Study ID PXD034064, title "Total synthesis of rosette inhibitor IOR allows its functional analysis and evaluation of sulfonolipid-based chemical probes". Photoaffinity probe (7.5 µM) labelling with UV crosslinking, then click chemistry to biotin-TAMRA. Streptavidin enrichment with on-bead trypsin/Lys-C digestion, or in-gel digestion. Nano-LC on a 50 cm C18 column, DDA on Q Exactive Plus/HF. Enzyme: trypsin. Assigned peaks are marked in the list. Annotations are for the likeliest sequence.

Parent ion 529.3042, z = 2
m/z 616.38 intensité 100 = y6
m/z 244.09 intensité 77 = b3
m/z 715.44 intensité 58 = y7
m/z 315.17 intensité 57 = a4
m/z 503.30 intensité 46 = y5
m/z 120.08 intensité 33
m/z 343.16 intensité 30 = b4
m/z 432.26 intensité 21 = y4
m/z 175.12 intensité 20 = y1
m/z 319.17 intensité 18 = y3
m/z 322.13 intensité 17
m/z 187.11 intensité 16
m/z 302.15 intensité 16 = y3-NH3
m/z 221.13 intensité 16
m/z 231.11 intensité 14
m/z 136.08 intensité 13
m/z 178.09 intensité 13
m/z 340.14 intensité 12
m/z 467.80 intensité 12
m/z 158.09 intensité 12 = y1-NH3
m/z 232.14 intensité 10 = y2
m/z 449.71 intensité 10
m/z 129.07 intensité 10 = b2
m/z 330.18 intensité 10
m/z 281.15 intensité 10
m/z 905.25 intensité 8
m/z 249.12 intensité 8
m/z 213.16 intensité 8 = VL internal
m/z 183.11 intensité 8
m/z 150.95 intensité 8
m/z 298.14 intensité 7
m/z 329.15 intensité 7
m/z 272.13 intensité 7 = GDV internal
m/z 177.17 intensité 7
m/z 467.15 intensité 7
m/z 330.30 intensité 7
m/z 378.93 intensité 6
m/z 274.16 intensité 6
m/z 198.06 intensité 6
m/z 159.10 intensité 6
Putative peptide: AGDVVLAISGR
Est. probability: 0.99
Chemical formula: C45H80N14O15
Cleavages seen: 9 of 10
Protein match: Uncharacterized protein (PTSG_10028, F2UPA7)
Residues: 2093-2103
Observed mass: 1056.594 Da
Order not shown by the fragments: A1-G2